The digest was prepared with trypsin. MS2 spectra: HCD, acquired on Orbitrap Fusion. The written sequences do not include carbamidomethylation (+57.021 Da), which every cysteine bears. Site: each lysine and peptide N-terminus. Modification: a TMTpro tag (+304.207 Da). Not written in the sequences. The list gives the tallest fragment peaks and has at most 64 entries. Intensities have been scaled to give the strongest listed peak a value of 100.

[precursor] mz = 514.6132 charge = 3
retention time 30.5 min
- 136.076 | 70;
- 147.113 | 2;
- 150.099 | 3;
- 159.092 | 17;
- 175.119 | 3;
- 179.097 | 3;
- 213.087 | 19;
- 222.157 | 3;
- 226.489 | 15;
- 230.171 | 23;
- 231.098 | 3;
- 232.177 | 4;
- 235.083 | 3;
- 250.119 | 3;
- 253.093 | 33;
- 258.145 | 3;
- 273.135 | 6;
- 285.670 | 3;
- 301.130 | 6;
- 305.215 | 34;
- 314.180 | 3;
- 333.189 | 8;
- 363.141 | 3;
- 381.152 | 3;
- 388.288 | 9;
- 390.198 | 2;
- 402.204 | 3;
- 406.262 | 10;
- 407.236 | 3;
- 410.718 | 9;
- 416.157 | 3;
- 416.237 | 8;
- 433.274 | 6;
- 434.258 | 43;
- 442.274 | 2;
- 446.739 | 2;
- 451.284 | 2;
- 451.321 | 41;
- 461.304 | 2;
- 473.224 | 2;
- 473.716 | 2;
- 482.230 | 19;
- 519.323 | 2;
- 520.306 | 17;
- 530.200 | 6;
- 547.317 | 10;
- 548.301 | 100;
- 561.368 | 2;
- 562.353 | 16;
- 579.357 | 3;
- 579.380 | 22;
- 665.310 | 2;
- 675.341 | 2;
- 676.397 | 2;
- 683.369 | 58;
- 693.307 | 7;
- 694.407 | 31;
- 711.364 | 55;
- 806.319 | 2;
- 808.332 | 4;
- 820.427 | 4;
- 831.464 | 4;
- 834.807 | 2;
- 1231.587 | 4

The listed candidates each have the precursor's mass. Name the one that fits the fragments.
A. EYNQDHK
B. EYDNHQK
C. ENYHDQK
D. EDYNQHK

C fits best.

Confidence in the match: 99%
Ions assigned: 136.076 immonium Y; 253.093 int(HD); 273.135 int(YH-CO); 301.130 int(YH); 305.215 cleaved tag; 381.152 int(HDQ); 406.262 a1; 416.157 int(YHD); 416.237 y4++; 434.258 b1; 451.321 y1; 473.224 b5-H2O++; 473.716 b5-NH3++; 482.230 b5++; 520.306 a2; 530.200 int(NYHD); 548.301 b2; 561.368 y2-H2O; 562.353 y2-NH3; 579.380 y2; 676.397 y3-H2O; 683.369 a3; 694.407 y3; 711.364 b3; 831.464 y4